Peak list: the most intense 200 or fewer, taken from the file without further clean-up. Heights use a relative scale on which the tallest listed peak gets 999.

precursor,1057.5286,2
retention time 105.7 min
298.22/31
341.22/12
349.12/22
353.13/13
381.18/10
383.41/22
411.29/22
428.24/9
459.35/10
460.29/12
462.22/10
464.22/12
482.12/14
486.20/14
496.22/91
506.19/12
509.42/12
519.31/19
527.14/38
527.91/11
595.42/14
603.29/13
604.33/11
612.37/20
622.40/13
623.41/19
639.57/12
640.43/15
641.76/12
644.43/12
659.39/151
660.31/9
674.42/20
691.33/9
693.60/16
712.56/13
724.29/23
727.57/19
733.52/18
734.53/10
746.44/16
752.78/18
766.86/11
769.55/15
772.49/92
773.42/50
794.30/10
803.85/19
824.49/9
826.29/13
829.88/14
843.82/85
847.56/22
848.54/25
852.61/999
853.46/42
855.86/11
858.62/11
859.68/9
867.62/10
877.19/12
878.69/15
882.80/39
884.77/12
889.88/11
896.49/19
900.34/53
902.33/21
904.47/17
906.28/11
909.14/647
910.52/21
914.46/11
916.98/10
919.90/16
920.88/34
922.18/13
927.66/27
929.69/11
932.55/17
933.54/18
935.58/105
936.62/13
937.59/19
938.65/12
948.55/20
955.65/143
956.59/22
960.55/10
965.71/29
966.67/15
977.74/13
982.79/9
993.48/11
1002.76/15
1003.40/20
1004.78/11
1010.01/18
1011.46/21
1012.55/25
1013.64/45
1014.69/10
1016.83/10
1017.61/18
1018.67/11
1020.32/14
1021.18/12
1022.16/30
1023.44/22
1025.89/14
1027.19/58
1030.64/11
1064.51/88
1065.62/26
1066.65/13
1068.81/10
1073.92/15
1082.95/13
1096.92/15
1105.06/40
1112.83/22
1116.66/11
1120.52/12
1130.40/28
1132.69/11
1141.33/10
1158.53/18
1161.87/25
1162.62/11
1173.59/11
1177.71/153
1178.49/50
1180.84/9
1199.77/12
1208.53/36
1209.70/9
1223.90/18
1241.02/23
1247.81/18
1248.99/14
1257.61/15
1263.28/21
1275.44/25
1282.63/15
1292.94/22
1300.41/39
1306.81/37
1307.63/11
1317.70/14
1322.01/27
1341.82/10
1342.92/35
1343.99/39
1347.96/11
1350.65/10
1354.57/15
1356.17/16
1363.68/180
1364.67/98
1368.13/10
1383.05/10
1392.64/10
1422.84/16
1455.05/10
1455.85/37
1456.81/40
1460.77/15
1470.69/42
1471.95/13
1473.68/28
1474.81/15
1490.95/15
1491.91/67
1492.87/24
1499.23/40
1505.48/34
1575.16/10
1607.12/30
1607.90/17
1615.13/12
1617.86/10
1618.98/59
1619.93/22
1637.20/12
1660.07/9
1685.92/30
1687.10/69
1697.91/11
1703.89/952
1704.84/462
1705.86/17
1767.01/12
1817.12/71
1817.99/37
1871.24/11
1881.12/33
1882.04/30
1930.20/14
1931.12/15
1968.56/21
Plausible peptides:
1. ALLLPDQGEIEYLYFDSK | 0.90
Elemental formula: C99H148N20O31; Explained intensity: 63%; Protein: Energy-coupling factor transporter ATP-binding protein EcfA2 (ecfA2, Q601T6); Location: 55-72; Precursor neutral mass: 2113.043 Da; Stretches of unproven order: P5-D6, S17-K18
Explained peaks:
- 349.12: y3+
- 496.22: y4+
- 659.39: y5+
- 772.49: y6+
- 935.58: y7+
- 1064.51: y8+
- 1177.71: y9+
- 1306.81: y10+
- 1363.68: y11+
- 1491.91: y12+
- 1703.89: y14+
- 852.61: y14++
- 1817.12: y15+
- 909.14: y15++
- 965.71: y16++
- 1022.16: y17++
- 298.22: b3+
- 411.29: b4+
- 1342.92: b12+
- 1455.85: b13+
- 1618.98: b14+
- 1881.12: b16+
- 1473.68: y12-H2O+
- 1685.92: y14-H2O+
- 843.82: y14-H2O++
- 383.41: a4+
- 660.31: y5+ 13C
- 773.42: y6+ 13C
- 936.62: y7+ 13C
- 1065.62: y8+ 13C
- 1307.63: y10+ 13C
- 1364.67: y11+ 13C
- 1456.81: b13+ 13C
- 1474.81: y12-H2O+ 13C
- 1492.87: y12+ 13C
- 1619.93: b14+ 13C
- 1704.84: y14+ 13C
- 1817.99: y15+ 13C
- 1882.04: b16+ 13C

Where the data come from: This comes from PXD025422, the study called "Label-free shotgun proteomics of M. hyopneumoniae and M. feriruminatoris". Organisms in this study: Mesomycoplasma hyopneumoniae 232 and Mycoplasma feriruminatoris. Washed cell pellets lysed in urea or SDS (FASP) buffer, reduced, alkylated, digested with Lys-C then trypsin, C18 desalted; nanoLC C18 120 min gradient on LTQ-Orbitrap Velos Pro, positive DDA top-20 CID. The sample: strain: 232; material: cells; medium: Hayflick medium without glucose with 0.5% sodium pyruvate; time: 48 h growth. Peptides were produced with trypsin as the protease. Instrument used: LTQ Orbitrap Velos. Fragmentation used: CID. Fragment m/z values are accurate only to about 0.5.